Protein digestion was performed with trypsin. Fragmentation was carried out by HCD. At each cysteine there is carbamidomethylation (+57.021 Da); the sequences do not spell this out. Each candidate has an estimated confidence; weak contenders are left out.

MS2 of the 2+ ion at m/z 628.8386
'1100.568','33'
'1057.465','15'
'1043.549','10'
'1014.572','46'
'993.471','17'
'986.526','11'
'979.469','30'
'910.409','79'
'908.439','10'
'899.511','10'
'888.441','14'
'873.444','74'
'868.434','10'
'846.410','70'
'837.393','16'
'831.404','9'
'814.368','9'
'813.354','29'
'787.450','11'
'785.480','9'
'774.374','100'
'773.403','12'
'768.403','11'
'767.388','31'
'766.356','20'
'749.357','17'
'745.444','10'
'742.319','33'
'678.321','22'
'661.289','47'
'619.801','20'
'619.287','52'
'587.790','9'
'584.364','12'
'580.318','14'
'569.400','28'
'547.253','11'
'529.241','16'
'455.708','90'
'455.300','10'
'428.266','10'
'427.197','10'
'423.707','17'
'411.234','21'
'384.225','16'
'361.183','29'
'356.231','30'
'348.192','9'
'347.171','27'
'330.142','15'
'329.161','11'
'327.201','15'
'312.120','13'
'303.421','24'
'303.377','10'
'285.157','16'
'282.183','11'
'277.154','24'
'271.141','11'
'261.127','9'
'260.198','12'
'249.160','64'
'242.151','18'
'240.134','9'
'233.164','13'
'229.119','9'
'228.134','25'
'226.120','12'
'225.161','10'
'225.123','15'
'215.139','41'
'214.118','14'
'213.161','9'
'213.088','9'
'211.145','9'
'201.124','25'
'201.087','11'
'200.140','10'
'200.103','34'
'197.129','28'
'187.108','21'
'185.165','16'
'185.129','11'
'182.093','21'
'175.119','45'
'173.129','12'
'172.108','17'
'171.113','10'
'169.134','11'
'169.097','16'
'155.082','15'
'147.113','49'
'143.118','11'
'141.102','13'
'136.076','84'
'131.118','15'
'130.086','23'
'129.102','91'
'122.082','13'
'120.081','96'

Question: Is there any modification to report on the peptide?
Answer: None to report.

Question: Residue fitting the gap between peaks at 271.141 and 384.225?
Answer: The distance between the peaks is 113.084, which fits the residue mass of leucine or isoleucine (L/I), 113.084.

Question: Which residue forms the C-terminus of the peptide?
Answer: Arginine (R).

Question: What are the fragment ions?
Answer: [(175.119, "y1 +R"), (361.183, "y3 +GE"), (547.253, "y5 +AD"), (661.289, "y6 +N"), (774.374, "y7 +I"), (873.444, "y8 +V"), (986.526, "y9 +L"), (1043.549, "y10 +G"), (1100.568, "y11 +G"), (214.118, "b3 +GVG"), (271.141, "b4 +G"), (384.225, "b5 +L"), (529.241, "y5-H2O"), (129.102, "a2"), (356.231, "a5"), (228.134, "GGL internal"), (327.201, "VIN internal")]

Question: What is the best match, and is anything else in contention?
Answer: GVGGLVINADGER (90%)

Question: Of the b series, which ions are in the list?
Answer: b3, b4 and b5.

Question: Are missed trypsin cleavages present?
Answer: No missed cleavages.